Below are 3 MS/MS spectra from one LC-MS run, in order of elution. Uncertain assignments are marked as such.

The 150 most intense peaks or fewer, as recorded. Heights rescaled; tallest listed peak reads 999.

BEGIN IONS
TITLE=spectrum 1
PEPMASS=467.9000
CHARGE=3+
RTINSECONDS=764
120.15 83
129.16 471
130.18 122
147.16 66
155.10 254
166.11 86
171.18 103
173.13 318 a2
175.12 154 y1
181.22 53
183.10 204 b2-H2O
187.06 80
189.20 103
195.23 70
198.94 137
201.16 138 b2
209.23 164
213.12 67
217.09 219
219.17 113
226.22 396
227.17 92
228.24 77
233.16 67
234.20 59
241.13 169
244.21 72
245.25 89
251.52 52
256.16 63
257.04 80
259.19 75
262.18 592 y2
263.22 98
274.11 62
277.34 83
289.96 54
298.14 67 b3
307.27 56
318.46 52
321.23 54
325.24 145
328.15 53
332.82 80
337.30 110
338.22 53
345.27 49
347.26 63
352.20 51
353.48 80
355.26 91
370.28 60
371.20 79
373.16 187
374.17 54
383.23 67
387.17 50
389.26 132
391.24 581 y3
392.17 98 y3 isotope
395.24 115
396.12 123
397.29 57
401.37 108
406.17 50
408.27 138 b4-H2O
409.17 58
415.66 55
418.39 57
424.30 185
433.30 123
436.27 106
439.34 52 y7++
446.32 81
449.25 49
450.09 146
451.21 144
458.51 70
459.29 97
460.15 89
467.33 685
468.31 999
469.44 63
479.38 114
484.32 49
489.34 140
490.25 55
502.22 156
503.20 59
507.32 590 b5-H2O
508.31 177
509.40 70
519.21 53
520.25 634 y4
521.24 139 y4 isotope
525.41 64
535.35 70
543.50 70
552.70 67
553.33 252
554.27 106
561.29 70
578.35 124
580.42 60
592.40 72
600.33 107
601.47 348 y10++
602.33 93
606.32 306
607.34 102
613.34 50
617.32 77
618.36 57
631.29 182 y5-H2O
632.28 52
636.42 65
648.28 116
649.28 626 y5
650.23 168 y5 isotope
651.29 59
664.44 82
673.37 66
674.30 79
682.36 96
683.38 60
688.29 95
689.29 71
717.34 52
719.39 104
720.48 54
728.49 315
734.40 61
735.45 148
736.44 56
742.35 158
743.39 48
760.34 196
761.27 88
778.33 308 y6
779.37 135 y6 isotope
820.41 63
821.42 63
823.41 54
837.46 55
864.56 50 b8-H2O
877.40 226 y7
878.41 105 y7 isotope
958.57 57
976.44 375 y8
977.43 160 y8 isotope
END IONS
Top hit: EAPKVVEEQ[+0.9840]ESR, 0.99
Mods: deamidation on Q9 | Precursor mass error: -0.1 ppm | Cleavages seen: 10 of 11 | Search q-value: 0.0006

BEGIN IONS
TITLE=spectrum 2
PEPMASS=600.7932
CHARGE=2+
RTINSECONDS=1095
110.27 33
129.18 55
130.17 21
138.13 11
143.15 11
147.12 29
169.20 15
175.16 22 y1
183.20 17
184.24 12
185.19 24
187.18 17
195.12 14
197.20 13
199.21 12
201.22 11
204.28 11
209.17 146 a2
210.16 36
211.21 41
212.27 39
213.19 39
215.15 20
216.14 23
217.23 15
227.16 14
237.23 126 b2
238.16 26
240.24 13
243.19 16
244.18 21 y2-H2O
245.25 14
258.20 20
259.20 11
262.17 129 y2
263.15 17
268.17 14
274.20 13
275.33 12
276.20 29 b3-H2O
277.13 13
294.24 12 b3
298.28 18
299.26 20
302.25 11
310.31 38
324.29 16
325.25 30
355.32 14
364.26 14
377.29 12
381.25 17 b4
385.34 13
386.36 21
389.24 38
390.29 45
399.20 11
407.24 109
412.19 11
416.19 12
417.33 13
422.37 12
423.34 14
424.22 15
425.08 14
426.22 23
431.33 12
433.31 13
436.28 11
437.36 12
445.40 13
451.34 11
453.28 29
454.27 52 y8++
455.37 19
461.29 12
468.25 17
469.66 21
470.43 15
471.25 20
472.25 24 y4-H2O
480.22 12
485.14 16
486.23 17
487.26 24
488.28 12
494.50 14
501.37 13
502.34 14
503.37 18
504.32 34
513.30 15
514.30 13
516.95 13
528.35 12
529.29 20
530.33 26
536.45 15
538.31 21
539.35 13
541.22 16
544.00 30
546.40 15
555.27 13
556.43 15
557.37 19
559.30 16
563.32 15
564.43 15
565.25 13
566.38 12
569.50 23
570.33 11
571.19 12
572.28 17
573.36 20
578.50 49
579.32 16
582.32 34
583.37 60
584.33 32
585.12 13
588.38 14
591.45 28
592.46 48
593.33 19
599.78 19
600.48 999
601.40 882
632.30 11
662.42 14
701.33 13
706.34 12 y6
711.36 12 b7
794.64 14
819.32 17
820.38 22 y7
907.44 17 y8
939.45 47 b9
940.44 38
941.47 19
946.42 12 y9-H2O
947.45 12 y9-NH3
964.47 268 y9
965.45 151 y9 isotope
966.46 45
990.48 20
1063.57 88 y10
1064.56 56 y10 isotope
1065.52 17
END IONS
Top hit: HVGSNLCLDSR, 0.99
Mods: none | Precursor mass error: +0.1 ppm | Cleavages seen: 8 of 10 | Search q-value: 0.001

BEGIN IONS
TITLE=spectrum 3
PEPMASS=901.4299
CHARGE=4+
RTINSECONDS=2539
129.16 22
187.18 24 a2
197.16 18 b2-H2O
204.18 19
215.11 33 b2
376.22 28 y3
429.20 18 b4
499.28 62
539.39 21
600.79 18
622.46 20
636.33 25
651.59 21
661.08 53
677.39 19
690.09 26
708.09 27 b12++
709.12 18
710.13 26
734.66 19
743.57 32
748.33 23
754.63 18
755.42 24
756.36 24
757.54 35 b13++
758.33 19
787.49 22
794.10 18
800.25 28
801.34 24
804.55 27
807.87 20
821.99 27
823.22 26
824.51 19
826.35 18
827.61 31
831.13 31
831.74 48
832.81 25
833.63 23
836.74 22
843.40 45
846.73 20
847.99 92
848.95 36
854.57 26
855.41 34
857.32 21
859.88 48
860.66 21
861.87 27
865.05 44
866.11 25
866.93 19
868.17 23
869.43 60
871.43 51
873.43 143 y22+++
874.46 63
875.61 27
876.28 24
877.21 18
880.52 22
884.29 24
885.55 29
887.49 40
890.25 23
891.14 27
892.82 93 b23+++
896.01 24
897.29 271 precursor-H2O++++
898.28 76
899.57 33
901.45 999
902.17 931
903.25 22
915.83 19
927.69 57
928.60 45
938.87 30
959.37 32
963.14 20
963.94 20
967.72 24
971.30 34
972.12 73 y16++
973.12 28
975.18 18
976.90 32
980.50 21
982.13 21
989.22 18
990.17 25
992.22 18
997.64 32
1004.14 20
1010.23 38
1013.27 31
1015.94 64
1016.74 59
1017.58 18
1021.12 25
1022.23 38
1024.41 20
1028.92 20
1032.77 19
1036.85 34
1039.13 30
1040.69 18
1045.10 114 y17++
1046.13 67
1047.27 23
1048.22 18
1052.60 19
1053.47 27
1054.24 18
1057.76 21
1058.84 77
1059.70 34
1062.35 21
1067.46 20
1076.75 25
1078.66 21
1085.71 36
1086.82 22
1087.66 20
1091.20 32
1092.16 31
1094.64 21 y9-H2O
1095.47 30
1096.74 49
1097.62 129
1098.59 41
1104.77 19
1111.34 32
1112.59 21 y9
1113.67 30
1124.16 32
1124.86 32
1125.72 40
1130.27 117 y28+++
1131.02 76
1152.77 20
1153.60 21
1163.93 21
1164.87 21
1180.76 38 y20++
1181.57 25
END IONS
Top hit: LTVDKSRWQEGNVFSC[+57.0215]SVMHEALHN[+0.9840]HYTQK, 0.45; else LTVDKSRWQEGNVFSC[+57.0215]SVMHEALHNHYTQK as its M+1 isotope, 0.30

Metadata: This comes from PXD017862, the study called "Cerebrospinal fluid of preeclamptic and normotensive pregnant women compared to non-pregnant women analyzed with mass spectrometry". The material is from Homo sapiens. CSF (1 mL) taken before anesthetic administration, centrifuged within one hour, stored at -80 °C; label-free LC-MS/MS on an Orbitrap Fusion Lumos. Recorded for this sample: material: cerebrospinal fluid. Digestion enzyme: trypsin. Precursors were fragmented using HCD; instrument: Orbitrap Fusion Lumos. Fragment m/z values are accurate only to about 0.5.